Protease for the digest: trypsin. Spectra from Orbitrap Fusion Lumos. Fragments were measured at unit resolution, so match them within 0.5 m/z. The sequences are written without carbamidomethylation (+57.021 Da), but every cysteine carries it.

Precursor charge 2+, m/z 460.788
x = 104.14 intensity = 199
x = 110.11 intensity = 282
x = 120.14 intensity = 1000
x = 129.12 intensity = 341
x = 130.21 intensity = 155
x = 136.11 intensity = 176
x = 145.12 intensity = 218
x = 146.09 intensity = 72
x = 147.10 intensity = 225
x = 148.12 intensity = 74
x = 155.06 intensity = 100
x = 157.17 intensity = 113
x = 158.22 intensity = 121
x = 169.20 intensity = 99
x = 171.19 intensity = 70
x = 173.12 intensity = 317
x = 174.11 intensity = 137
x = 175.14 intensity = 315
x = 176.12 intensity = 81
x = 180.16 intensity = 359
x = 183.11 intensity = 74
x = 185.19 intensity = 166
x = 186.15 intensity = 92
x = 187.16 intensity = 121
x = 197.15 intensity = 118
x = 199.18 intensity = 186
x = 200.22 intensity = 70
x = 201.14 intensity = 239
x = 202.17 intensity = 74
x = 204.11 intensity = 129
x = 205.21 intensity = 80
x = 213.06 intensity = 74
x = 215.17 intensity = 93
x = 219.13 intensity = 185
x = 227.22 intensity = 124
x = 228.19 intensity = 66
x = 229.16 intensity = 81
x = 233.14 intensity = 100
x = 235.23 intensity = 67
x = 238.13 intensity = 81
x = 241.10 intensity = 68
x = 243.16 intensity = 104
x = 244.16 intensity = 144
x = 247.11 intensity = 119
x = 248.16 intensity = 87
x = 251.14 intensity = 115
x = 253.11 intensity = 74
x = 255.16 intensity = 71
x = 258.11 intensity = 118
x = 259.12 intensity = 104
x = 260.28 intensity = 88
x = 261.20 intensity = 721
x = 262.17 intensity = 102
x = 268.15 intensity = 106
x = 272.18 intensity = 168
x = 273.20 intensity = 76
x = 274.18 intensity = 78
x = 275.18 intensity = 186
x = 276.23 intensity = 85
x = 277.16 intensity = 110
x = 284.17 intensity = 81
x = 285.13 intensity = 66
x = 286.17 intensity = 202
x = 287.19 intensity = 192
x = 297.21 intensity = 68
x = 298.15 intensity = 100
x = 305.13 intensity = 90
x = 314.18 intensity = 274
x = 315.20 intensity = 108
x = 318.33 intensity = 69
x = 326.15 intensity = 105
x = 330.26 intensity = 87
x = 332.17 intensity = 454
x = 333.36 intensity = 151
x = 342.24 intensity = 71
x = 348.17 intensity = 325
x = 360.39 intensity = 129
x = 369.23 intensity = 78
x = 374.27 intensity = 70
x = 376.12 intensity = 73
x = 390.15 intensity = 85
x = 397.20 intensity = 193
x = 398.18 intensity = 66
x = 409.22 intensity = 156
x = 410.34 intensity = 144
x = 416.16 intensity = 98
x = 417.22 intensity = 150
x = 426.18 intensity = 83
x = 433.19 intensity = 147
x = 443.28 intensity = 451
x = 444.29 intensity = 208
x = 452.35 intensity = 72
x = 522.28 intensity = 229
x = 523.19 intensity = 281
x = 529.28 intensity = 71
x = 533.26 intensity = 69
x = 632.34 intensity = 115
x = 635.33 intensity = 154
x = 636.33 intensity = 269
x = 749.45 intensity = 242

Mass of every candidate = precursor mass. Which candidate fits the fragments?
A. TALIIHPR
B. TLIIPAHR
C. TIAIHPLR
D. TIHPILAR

Answer A: TALIIHPR. The counts of b and y ions that match are 11 for A, 5 for B, 8 for C and 4 for D.

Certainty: very high
Peak identities:
110.11	immonium H
145.12	a2
155.06	b2-18
173.12	b2
175.14	y1
255.16	y2-17
258.11	a3
268.15	b3-18
272.18	y2
286.17	b3
318.33	y5^2
409.22	y3
522.28	y4
635.33	y5